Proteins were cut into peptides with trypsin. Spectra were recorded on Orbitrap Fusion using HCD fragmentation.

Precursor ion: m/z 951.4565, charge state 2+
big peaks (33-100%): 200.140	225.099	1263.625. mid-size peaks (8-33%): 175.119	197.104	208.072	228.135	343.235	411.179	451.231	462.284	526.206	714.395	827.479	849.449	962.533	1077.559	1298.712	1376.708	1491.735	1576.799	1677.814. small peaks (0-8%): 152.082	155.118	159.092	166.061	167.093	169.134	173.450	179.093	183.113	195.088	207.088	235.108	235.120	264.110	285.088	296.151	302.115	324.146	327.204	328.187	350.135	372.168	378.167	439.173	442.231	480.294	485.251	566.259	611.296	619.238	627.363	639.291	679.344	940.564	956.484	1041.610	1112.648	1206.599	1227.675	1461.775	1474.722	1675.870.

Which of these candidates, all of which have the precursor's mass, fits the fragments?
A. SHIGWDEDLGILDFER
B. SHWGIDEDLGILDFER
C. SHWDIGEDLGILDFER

SHWDIGEDLGILDFER, choice C.

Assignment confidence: 99%
Peak labels:
175.119	y1
451.231	y3
566.259	y4
679.344	y5
849.449	y7
962.533	y8
1077.559	y9
1206.599	y10
1263.625	y11
1376.708	y12
1491.735	y13
1677.814	y14
225.099	b2
411.179	b3
526.206	b4
639.291	b5
1474.722	y13-17
207.088	b2-18
197.104	a2
611.296	a5
296.151	internal HW-28
302.115	internal WD
324.146	internal HW
439.173	internal HWD
159.092	Imm-W